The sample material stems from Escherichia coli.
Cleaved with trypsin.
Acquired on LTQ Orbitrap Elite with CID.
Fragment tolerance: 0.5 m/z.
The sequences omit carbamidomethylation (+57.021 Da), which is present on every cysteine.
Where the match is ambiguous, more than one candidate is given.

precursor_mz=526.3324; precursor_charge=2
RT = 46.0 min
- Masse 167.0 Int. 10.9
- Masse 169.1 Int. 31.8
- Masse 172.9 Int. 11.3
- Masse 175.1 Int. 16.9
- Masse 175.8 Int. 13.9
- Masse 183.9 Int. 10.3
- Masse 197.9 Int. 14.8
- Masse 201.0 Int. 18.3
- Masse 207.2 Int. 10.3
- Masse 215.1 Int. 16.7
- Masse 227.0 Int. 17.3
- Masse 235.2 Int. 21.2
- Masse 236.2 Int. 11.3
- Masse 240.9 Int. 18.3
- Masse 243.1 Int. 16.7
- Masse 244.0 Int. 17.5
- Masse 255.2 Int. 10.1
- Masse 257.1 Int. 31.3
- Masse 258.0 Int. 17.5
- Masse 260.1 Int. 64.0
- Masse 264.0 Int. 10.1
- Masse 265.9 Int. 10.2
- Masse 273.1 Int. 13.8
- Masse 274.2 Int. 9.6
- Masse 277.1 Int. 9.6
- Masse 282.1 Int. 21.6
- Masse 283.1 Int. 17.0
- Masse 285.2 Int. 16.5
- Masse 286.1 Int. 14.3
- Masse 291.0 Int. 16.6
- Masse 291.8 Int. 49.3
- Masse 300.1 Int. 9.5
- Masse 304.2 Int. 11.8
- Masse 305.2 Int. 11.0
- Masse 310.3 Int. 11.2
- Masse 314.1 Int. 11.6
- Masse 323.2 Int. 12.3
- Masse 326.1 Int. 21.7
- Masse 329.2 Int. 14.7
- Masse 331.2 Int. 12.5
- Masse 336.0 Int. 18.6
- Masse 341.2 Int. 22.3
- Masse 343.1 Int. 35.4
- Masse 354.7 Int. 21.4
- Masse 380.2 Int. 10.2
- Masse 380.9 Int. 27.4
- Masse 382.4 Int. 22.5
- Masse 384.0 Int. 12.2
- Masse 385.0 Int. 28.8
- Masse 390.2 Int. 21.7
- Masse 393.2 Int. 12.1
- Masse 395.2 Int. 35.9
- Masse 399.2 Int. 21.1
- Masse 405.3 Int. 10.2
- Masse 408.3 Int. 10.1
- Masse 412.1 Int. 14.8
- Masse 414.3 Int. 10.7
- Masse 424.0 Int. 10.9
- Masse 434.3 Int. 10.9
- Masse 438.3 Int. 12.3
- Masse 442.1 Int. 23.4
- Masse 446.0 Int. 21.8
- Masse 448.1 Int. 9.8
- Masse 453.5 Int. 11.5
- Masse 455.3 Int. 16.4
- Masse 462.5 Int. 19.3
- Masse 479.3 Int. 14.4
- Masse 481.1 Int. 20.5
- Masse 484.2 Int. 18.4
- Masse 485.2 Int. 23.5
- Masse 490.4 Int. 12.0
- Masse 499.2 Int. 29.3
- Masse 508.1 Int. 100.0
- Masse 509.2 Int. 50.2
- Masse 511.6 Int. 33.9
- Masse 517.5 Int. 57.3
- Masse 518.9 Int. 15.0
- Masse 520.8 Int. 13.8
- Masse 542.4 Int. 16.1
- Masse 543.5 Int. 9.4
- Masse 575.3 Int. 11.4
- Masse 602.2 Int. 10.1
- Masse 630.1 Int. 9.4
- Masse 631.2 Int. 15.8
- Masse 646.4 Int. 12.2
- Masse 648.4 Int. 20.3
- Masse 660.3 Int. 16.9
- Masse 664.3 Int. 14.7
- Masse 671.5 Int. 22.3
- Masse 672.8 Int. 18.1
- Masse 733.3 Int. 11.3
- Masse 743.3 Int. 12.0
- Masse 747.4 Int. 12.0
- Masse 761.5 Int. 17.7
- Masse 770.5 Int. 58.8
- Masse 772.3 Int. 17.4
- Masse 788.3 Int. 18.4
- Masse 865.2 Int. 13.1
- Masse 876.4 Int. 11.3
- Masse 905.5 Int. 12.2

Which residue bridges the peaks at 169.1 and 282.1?
A residue mass of 113.1, that of leucine or isoleucine (L/I), matches the observed gap of 113.0.

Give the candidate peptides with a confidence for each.
PAIVEAKPVK
Estimated confidence: 0.95

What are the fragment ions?
169.1 b_2, 282.1 b_3, 343.1 y_3, 517.5 parent-H2O²⁺, 542.4 y_5, 671.5 y_6, 770.5 y_7, 905.5 b_9

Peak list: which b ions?
b2, b3 and b9.